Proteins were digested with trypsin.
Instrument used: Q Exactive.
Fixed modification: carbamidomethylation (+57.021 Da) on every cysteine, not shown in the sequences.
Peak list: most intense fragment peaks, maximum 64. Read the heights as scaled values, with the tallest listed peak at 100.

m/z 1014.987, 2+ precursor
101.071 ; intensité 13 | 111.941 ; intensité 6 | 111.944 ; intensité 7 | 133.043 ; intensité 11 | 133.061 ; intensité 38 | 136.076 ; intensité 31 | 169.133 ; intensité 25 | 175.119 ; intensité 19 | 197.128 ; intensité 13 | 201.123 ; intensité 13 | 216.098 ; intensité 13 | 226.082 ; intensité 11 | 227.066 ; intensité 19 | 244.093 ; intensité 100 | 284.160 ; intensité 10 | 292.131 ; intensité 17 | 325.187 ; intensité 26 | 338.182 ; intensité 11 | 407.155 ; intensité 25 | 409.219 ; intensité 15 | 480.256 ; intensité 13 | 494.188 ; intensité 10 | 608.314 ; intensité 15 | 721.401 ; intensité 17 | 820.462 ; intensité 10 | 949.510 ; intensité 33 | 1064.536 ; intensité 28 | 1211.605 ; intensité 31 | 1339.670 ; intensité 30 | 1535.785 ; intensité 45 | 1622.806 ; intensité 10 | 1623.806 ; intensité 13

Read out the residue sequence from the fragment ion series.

Precursor neutral mass is 2027.959 Da (m/z 1014.987, charge state 2+).

Take water plus a proton (19.018) as the start and read the y series from the C-terminus:
y1 175.119: +156.101 = R
y2 338.182: +163.063 = Y
y3 409.219: +71.037 = A
y4 480.256: +71.037 = A
y5 608.314: +128.058 = Q
y6 721.401: +113.087 = L/I
y7 820.462: +99.061 = V
y8 949.510: +129.048 = E
y9 1064.536: +115.026 = D
y10 1211.605: +147.069 = F
y11 1339.670: +128.065 = Q
y13 1535.785: +196.115 = a gap consistent with P + V
y14 1622.806: +87.021 = S
From the end of the y ladder to the whole peptide (MH+): 406.16 = a gap that this step does not resolve

b series, read from the N-terminus, starting from a proton (1.007):
b2 244.093: +243.086 = a gap consistent with D + Q, or E + N, or G + W
b3 407.155: +163.062 = Y
b4 494.188: +87.033 = S

Putting the steps together: [gap 243.086]YS[gap 196.115]QFDEVLQAAYR. This is not a full sequence. Leu and Ile weigh the same, so both are written L.

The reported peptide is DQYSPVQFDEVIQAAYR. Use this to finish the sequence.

243.086 Da is DQ, whose residues add up to 243.086.
196.115 Da is PV, whose residues add up to 196.121.
Calculated mass 2027.959 Da; observed 2027.959 Da.

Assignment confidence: 0.99
Marked peaks: {"244.093": "b2", "1535.785": "y13", "949.510": "y8", "136.076": "Y immonium", "1211.605": "y10", "1339.670": "y11", "1064.536": "y9", "325.187": "internal PVQ", "169.133": "internal PV-CO", "407.155": "b3", "175.119": "y1", "227.066": "b2-NH3", "292.131": "internal QY", "721.401": "y6", "409.219": "y3", "608.314": "y5", "197.128": "internal PV", "216.098": "a2", "480.256": "y4", "101.071": "Q immonium", "1623.806": "y14 iso1", "338.182": "y2", "226.082": "b2-H2O", "284.160": "internal SPV", "494.188": "b4", "1622.806": "y14", "820.462": "y7"}